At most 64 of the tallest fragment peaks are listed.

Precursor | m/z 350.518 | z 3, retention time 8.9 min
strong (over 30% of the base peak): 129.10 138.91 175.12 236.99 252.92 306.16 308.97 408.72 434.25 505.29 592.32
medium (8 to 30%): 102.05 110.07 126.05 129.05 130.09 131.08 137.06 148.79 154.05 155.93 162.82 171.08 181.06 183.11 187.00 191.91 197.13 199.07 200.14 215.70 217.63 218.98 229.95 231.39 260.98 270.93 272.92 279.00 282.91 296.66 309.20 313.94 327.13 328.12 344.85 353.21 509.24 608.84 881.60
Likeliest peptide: QSELSAKMR
P(correct): 99%
PTMs: none
Formula: C42H76N14O15S
Monoisotopic mass: 1048.5335 Da
Matched intensity: 39%
Backbone bonds with an ion: 6 of 8
Peak annotations: 434.25 -> y3, 592.32 -> y5, 306.16 -> y2, 408.72 -> y7-H2O 2+, 505.29 -> y4, 175.12 -> y1, 102.05 -> imm(E), 296.66 -> y5 2+, 353.21 -> y6 2+, 199.07 -> b2-NH3, 327.13 -> b3-H2O, 217.63 -> y3 2+, 328.12 -> b3-NH3, 344.85 -> p-NH3 3+

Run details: Sample species: Homo sapiens. The study compares the proteome of high density lipoprotein (HDL) particles from patients with chronic heart failure (NYHA class IIIb) with that from healthy controls, asking how HDL composition relates to its impaired vascular function. HDL from 5 controls and 5 patients was analysed by two-dimensional LC-MS/MS, with each sample split into 7 strong cation exchange salt-step fractions. Sample conditions: material: high density lipoprotein (HDL) particles; clinical group: healthy control; fraction: SCX salt step 50 mM; method: 2D SCX/RP LC-MS/MS, Q Exactive. Protease for the digest: trypsin. MS2 fragmentation method: HCD.